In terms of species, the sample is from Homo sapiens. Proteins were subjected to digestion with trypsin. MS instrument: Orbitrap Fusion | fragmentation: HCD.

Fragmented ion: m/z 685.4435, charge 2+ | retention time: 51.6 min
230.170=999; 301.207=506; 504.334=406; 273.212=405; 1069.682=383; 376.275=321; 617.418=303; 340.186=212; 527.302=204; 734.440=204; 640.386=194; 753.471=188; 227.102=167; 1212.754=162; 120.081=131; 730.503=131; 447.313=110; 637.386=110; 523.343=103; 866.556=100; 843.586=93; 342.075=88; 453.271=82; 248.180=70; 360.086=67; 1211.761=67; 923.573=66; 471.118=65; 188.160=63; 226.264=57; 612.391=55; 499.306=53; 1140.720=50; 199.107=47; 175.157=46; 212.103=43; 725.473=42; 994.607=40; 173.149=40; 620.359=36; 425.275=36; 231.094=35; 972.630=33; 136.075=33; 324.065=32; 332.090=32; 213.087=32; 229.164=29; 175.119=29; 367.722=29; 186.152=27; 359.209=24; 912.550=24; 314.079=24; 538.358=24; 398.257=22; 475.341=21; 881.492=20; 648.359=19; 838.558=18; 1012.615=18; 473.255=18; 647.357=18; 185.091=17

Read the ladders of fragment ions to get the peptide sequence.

Precursor: m/z 685.4435; charge: 2+; neutral mass: 1368.872 Da.

y ladder (C-terminus first), start = water + proton (19.018):
y1 376.275: +357.257 = K(+229.16)
y2 447.313: +71.038 = A
y3 504.334: +57.021 = G
y4 617.418: +113.084 = L/I
y5 730.503: +113.085 = L/I
y6 843.586: +113.083 = L/I
y7 972.630: +129.044 = E
y8 1069.682: +97.052 = P
From the final y ion to the full peptide (MH+): 300.20 = A with the terminal +229.16

b-ion ladder, read starting at the N-terminus, from a single proton (1.007):
b1 301.207: +300.200 = A with the terminal +229.16
b2 398.257: +97.050 = P
b3 527.302: +129.045 = E
b4 640.386: +113.084 = L/I
b5 753.471: +113.085 = L/I
b6 866.556: +113.085 = L/I
b7 923.573: +57.017 = G
b8 994.607: +71.034 = A
Subtract the last b ion from the whole peptide (MH+, less water): 357.26 = K(+229.16)

The match is the peptide [+229.1629]-APELLLGAK[+229.1629]. Its calculated mass is 1368.875 Da. These steps cannot tell L from I.

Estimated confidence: 99%
Matched peaks: 199.107 (internal PE-CO); 227.102 (internal PE); 230.170 (cleaved tag); 273.212 (a1); 301.207 (b1); 340.186 (internal PEL); 376.275 (y1); 398.257 (b2); 447.313 (y2); 453.271 (internal PELL); 499.306 (a3); 504.334 (y3); 527.302 (b3); 612.391 (a4); 617.418 (y4); 640.386 (b4); 725.473 (a5); 730.503 (y5); 753.471 (b5); 838.558 (a6); 843.586 (y6); 866.556 (b6); 923.573 (b7); 972.630 (y7); 994.607 (b8); 1069.682 (y8)